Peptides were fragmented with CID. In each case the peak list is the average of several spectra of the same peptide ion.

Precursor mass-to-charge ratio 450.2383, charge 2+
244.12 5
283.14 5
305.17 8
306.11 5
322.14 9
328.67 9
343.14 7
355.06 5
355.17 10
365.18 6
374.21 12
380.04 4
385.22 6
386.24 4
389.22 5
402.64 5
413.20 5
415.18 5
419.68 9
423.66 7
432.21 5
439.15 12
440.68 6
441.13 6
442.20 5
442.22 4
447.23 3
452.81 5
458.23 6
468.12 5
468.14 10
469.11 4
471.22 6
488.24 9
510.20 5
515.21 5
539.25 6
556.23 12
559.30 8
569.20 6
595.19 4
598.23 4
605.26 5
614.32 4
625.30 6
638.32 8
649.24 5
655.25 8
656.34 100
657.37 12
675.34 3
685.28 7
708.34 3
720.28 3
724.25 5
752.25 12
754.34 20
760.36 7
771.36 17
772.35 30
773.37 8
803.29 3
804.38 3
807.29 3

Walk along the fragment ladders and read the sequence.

The neutral mass calculated from the precursor m/z 450.2383 and charge 2+ is 898.462 Da.

y series (read from the C-terminus; start 19.018, water plus a proton):
y 374.21: +355.19 = residues left unassigned
y 488.24: +114.03 = N
y 559.30: +71.06 = A
y 656.34: +97.04 = P
y 771.36: +115.02 = D
Delta mass, final y ion to intact peptide (MH+): 128.11 = K

That gives KDPAN[355.19 Da]; these steps do not settle the rest.

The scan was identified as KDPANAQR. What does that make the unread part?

Gap 355.19 -> AQR (355.197)
The peptide's calculated mass is 898.462 Da.

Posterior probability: 99%
Labelled peaks: 244.12 b2, 283.14 internal PAN, 328.67 y6++, 374.21 y3, 471.22 y4-NH3, 488.24 y4, 559.30 y5, 656.34 y6, 708.34 b7-NH3, 754.34 y7-NH3, 771.36 y7